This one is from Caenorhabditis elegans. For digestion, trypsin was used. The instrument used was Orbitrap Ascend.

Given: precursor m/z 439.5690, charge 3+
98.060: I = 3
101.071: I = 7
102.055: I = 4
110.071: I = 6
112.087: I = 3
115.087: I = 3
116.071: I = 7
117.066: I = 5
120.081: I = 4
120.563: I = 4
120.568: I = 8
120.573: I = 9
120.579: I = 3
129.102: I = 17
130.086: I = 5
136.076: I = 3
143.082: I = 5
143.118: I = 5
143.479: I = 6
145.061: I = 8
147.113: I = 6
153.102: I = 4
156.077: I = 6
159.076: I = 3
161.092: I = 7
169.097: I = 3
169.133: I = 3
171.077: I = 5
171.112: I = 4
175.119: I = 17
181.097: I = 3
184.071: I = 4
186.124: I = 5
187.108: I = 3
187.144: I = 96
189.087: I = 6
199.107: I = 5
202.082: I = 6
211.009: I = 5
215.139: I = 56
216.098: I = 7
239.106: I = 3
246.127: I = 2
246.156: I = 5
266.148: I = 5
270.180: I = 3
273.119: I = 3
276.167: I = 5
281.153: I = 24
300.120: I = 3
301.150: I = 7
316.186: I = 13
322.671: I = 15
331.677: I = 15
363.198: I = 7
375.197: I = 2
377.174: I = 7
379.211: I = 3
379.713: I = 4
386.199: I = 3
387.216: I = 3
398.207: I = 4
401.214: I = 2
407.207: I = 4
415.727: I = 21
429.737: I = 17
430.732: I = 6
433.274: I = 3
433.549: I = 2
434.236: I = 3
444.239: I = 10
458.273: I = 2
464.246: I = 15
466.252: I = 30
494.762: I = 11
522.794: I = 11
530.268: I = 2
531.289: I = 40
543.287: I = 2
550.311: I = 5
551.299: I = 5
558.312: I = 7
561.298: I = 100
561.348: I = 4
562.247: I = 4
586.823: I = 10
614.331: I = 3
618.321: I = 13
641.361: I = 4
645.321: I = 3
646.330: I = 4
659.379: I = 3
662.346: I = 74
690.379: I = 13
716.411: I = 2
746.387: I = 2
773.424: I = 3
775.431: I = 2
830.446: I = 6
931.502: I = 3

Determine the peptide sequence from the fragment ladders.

For the precursor at m/z 439.5690 in charge state 3+, the neutral mass is 1315.685 Da.

y series, read from the C-terminus, beginning at water plus a proton (19.018):
y1 175.119: +156.101 = R
y? 434.236: +259.117 = perhaps C(+57.02) + V, or K + M, or M + Q (order unknown)
y? 531.289: +97.053 = P
y? 659.379: +128.090 = K
y? 716.411: +57.032 = G
y? 773.424: +57.013 = G
y? 830.446: +57.022 = G
y? 931.502: +101.056 = T
End of the y ladder to MH+: 385.19 = an unassigned stretch

Reading from the N-terminal end, the b series starts at a proton (1.007):
b1 145.061: +144.054 = S with the terminal +57.02
b2 202.082: +57.021 = G
b3 273.119: +71.037 = A

Across the two ladders, b 273.119 to the complement of y 931.502: 113.08 = L/I

Reading, N- to C-terminus: [Carbamidomethyl]-SGALTGGGKP[259.117]R (unresolved stretches are given as masses). Mass does not tell L from I, so L stands for either.

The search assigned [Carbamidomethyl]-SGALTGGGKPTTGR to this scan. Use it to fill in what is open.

259.117: TTG, 259.117 by calculation
Total: 1315.684 Da calculated, 1315.685 Da from the precursor.

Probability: 85%
Assignments:
- 112.087: R-NH3 immonium
- 117.066: a1
- 145.061: b1
- 175.119: y1
- 184.071: b2-H2O
- 202.082: b2
- 216.098: int(TGG)
- 266.148: y5++
- 273.119: b3
- 387.216: y8++
- 415.727: y9++
- 434.236: y4
- 466.252: y10++
- 522.794: y11++
- 531.289: y5
- 543.287: b12++
- 558.312: y12++
- 586.823: y13++
- 659.379: y6
- 716.411: y7
- 773.424: y8
- 830.446: y9
- 931.502: y10